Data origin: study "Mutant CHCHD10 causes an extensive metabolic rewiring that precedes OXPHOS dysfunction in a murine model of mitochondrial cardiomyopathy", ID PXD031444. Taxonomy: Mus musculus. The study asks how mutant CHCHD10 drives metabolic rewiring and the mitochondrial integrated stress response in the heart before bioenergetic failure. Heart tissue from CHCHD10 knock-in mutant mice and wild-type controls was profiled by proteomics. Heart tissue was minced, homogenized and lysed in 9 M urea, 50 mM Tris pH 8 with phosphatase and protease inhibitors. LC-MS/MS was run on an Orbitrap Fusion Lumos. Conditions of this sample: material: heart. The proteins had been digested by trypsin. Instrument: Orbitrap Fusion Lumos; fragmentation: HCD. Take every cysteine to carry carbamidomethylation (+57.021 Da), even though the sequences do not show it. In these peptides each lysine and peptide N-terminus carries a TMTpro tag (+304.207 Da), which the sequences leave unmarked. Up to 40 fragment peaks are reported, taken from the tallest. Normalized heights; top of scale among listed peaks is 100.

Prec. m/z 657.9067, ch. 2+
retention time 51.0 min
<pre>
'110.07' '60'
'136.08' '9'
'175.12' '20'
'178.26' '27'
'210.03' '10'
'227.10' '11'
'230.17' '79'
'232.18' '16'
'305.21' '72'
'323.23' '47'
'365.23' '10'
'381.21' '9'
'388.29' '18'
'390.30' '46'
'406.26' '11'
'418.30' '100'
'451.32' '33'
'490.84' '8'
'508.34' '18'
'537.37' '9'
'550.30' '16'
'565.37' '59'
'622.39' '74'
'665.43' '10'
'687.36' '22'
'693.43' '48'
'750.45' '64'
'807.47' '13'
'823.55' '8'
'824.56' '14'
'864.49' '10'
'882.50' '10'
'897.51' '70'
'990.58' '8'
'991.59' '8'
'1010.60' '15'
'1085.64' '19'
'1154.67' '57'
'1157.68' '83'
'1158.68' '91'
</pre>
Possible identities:
* LFGAGGGK	near certain
Mods: only the fixed ones
Intensity explained: 48%
Bond coverage: 7 of 7
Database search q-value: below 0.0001
Protein: Charged multivesicular body protein 4b (Chmp4b, Q9D8B3)
Position in protein: 7-14
Residues whose order the peaks leave open: none
Annotation: 305.21 -> tag ion, 390.30 -> a(1), 418.30 -> b(1), 451.32 -> y(1), 508.34 -> y(2), 537.37 -> a(2), 565.37 -> b(2), 622.39 -> b(3), 665.43 -> a(4), 693.43 -> b(4), 750.45 -> b(5), 807.47 -> b(6), 864.49 -> b(7), 897.51 -> y(7)